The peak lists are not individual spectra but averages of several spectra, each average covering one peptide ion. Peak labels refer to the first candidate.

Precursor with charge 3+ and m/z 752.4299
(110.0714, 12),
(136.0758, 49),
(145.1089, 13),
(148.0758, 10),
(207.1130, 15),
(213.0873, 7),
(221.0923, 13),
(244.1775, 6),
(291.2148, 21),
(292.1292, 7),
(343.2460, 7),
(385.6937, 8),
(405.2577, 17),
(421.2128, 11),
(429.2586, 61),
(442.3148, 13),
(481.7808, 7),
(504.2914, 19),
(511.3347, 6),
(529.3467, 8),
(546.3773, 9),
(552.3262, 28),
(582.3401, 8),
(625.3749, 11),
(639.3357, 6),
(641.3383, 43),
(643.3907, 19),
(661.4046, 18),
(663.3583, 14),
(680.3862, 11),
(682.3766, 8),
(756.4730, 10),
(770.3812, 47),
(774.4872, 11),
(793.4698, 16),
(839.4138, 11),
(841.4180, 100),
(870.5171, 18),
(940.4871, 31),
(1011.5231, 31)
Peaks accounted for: 110.07 (imm. H), 145.11 (intact tag), 244.18 (b_1), 291.21 (y_1), 343.25 (b_2), 405.26 (y_2), 442.31 (b_3), 504.29 (b_8++), 511.33 (b_4-H2O), 529.35 (b_4), 552.33 (y_3), 643.39 (b_5), 663.36 (y_4-NH3), 680.39 (y_4), 682.38 (b_11++), 756.47 (b_6), 793.47 (y_5), 870.52 (b_7)
Proposed peptides:
1) (+144.10)-VVVSNINHIENVIQFNK(+144.10) 99%
PTMs: an iTRAQ 4-plex tag on the N-terminus and an iTRAQ 4-plex tag on K17
Calculated monoisotopic mass: 2254.2677 Da
Order not fixed by the main ion series: I9-N11

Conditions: The sample analysed here came from Plasmodium falciparum. The technique used to fragment the peptides was HCD.